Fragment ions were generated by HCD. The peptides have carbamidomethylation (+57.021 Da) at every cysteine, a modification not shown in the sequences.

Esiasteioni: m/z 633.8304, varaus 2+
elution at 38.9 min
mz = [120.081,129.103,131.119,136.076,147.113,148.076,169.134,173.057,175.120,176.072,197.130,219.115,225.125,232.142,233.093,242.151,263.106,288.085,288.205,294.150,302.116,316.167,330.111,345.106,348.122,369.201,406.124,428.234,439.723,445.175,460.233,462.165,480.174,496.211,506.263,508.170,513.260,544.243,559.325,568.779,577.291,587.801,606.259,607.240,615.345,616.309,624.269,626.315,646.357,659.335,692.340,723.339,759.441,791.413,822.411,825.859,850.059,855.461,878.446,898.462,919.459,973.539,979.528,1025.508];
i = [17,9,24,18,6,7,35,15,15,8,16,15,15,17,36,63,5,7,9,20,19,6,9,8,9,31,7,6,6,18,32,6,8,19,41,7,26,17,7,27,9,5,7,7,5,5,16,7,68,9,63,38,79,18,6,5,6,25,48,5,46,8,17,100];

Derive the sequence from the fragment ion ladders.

Precursor m/z 633.8304 at 2+ works out to 1265.646 Da neutral mass.

y series, C-terminal residue first, counted from water plus a proton (19.018):
y1 175.120: +156.102 = R
y2 232.142: +57.022 = G
y3 369.201: +137.059 = H
y4 506.263: +137.062 = H
y5 692.340: +186.077 = W
y6 791.413: +99.073 = V
y7 878.446: +87.033 = S
y8 1025.508: +147.062 = F
Spacing between the final y ion and MH+: 241.15 = tentatively L/I + Q, order unknown

b ions: N-terminus first, starting mass one proton (1.007):
b2 242.151: +241.144 = tentatively L/I + Q, order unknown
b(n) 898.462: +656.311 = a stretch that the mass alone does not identify
MH+ less water exceeds the last b ion by 350.18, corresponding to a stretch that the mass alone does not identify

From these steps alone: [241.144]FSVWHHGR.

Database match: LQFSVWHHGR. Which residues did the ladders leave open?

- LQ: calculated 241.143, observed 241.144
Whole peptide: calculated 1265.642 Da, measured 1265.646.

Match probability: 99%
What each peak is: y1 at 175.12, y2 at 232.14, y3 at 369.20, y4 at 506.26, y5 at 692.34, y6 at 791.41, y7 at 878.45, y7++ at 439.72, y8 at 1025.51, y8++ at 513.26, y9++ at 577.29, b2 at 242.15, b7 at 898.46, y9-NH3++ at 568.78, b2-NH3 at 225.13, immonium F at 120.08